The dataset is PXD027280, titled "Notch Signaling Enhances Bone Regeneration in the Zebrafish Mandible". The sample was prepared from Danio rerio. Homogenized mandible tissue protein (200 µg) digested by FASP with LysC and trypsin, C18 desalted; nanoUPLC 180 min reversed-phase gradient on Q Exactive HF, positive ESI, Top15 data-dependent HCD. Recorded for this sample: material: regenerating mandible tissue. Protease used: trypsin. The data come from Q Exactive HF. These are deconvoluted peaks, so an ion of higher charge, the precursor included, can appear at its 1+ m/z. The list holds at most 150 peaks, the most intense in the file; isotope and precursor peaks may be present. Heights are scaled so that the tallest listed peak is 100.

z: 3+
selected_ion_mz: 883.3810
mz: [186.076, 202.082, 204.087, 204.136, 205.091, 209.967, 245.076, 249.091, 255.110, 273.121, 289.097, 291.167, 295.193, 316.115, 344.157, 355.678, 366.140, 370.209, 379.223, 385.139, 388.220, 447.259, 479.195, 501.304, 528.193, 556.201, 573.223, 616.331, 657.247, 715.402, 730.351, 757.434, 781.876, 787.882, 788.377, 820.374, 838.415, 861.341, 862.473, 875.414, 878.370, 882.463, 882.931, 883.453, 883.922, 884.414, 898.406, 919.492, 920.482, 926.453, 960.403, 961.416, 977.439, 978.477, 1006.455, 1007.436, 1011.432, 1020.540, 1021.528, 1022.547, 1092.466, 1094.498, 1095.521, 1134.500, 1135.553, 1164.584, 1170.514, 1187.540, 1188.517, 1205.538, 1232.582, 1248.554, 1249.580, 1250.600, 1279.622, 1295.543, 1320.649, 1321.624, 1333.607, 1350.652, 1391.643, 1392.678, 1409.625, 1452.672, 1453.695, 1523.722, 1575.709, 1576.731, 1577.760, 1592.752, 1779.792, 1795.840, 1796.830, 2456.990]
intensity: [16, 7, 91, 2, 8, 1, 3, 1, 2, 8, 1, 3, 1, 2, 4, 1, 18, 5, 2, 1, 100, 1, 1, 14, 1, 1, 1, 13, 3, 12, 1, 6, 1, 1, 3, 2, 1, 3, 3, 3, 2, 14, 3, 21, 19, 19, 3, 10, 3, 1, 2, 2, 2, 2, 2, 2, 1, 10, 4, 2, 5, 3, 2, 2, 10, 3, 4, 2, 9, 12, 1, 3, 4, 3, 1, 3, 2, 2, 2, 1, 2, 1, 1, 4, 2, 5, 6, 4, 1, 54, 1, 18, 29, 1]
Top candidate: NSAAN[Glycan:HexNAc2Hex4]DTGFVDIPSGK with an M+1 precursor
Probability: 90%
Mods: an N-glycan of composition HexNAc2Hex4 on N5; Chemical formula: C107H171N21O56; Theoretical neutral mass: 2646.1179 Da; Cleavages seen: 13 of 15; Protein: Cathepsin La isoform X1 (ctsla, A0A8M2BCJ2); Residues: 255-270; Protein's organism: Danio rerio; Observed mass: 2647.121 Da (M+1 peak); Order taken from the database: N1-S2, G15-K16
Explained peaks:
204.136  y2
291.167  y3
388.220  y4
501.304  y5
616.331  y6
715.402  y7
862.473  y8
919.492  y9
1020.540  y10
1135.553  y11
1320.649  y13
202.082  b2
273.121  b3
344.157  b4
573.223  b6
878.370  b9
977.439  b10
1092.466  b11
1205.538  b12
370.209  y4-H2O
1232.582  y12-NH3
255.110  b3-H2O
556.201  b6-NH3
657.247  b7-NH3
861.341  b9-NH3
960.403  b10-NH3
1187.540  b12-H2O
1188.517  b12-NH3
186.076  ox HexNAc-H2O
204.087  ox HexNAc
366.140  ox HexHexNAc
528.193  ox Hex2HexNAc
1592.752  Y0
1795.840  Y1
205.091  ox HexNAc+i
1796.830  Y1+i